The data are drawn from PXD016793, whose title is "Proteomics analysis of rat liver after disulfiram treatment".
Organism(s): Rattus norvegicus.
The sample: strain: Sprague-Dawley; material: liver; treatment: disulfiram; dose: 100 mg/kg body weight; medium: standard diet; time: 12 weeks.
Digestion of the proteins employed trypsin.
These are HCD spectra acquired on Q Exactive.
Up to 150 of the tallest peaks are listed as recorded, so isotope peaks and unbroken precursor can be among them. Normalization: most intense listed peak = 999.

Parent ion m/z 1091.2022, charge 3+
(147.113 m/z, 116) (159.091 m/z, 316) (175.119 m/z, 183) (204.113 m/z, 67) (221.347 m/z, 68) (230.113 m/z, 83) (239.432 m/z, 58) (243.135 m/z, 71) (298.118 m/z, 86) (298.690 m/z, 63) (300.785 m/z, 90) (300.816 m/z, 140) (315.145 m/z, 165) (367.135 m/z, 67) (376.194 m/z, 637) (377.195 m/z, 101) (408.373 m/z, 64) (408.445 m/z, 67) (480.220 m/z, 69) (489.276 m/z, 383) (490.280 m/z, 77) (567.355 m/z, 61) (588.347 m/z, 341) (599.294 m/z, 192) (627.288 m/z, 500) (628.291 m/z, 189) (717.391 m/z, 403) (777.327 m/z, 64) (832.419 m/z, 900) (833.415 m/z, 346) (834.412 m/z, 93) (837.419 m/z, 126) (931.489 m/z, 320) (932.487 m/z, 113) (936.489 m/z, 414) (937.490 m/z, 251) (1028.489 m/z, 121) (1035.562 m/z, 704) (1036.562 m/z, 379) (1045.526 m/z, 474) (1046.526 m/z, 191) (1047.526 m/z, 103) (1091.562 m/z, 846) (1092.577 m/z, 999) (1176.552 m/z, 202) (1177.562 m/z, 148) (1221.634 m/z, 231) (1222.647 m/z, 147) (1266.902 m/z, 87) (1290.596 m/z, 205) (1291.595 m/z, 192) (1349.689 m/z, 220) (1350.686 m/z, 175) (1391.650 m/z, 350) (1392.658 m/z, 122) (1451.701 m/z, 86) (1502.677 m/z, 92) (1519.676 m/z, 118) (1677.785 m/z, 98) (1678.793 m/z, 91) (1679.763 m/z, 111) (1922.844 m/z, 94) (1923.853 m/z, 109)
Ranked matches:
- LNDHFPLVVWQTGSGTQTNMNVN(deam)EVISNR [confident, 99%]
From protein: Fumarate hydratase, mitochondrial (Fh, P14408)
Precursor neutral mass: 3270.585 Da
Peak annotations: 159.091 (W immonium), 175.119 (y1), 230.113 (QT internal), 315.145 (WQ internal), 367.135 (NDH internal), 376.194 (y3), 377.195 (y3+i), 480.220 (b4), 489.276 (y4), 490.280 (y4+i), 588.347 (y5), 599.294 (a5), 627.288 (b5), 628.291 (b5+i), 717.391 (y6), 832.419 (y7), 833.415 (y7+i), 834.412 (y7+2i), 837.419 (b7), 931.489 (y8), 932.487 (y8+i), 936.489 (b8), 937.490 (b8+i), 1028.489 (y9-NH3), 1035.562 (b9), 1036.562 (b9+i), 1045.526 (y9), 1046.526 (y9+i), 1047.526 (y9+2i), 1176.552 (y10), 1177.562 (y10+i), 1221.634 (b10), 1222.647 (b10+i), 1290.596 (y11), 1291.595 (y11+i), 1349.689 (b11), 1350.686 (b11+i), 1391.650 (y12), 1392.658 (y12+i), 1502.677 (y13-NH3), 1677.785 (y15), 1678.793 (y15+i)